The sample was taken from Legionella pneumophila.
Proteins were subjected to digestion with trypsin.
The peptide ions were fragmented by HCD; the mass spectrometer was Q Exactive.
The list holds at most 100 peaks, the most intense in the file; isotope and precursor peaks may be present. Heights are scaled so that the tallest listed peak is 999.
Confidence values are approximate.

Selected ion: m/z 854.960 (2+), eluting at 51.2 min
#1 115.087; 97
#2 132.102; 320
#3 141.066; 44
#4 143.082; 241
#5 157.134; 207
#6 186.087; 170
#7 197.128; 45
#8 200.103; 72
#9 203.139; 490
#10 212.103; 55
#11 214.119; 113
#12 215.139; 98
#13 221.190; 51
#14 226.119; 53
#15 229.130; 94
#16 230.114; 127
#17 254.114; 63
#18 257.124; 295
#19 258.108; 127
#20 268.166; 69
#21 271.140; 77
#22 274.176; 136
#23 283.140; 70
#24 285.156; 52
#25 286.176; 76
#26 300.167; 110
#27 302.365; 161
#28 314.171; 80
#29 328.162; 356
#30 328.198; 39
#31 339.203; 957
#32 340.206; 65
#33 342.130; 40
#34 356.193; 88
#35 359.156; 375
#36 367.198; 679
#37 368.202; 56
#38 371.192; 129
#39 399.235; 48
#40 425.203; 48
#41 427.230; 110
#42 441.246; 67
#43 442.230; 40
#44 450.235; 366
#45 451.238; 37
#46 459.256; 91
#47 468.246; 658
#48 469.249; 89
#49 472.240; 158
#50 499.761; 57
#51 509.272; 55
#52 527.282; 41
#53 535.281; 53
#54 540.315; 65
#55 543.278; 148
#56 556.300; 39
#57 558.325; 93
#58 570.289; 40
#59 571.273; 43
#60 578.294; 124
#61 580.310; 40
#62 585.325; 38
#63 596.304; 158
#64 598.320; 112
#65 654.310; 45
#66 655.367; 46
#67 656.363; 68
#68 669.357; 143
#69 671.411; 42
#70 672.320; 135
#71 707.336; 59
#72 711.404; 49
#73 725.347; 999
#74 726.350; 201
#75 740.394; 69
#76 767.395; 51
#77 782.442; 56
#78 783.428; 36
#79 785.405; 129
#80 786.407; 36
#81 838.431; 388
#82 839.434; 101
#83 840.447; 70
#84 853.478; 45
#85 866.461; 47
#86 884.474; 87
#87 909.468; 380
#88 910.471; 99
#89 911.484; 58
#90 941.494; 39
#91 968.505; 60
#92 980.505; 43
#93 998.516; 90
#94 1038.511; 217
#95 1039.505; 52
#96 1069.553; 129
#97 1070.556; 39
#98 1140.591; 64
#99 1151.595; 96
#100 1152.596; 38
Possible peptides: {"(-17.03)-QAAITQELAEIVGGAAAL": "99%"}
Monoisotopic mass: 1707.9043 Da
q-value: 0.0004
Protein match: ATP synthase gamma chain (atpG, Q5ZRA0)
Protein's organism: Legionella pneumophila
Peak assignments: 725.347 = b7, 339.203 = a4, 367.198 = b4, 468.246 = b5, 203.139 = y2, 838.431 = b8, 909.468 = b9, 359.156 = internal TQE, 450.235 = b5-H2O, 132.102 = y1, 257.124 = internal GGAA, 143.082 = internal AA, 1038.511 = b10, 726.350 = b7 iso1, 186.087 = internal GGA, 596.304 = b6, 472.240 = internal ITQE, 274.176 = y3, 371.192 = internal QEL, 230.114 = internal TQ, 258.108 = internal QE, 578.294 = b6-H2O, 214.119 = internal VGG, 839.434 = b8 iso1, 910.471 = b9 iso1, 215.139 = internal IT, 115.087 = internal AA-CO, 1151.595 = b11, 558.325 = y7, 459.256 = y6, 469.249 = b5 iso1, 314.171 = internal ELA, 271.140 = internal GAAA, 286.176 = internal AIT, 200.103 = internal GAA, 268.166 = internal AIT-H2O, 340.206 = a4 iso1, 254.114 = b3, 707.336 = b7-H2O, 782.442 = y9-H2O, 368.202 = b4 iso1, 212.103 = internal TQ-H2O, 226.119 = a3, 285.156 = internal VGGA, 1039.505 = b10 iso1, 197.128 = internal IT-H2O, 671.411 = y8, 442.230 = internal QELA, 1152.596 = b11 iso1, 451.238 = b5-H2O iso1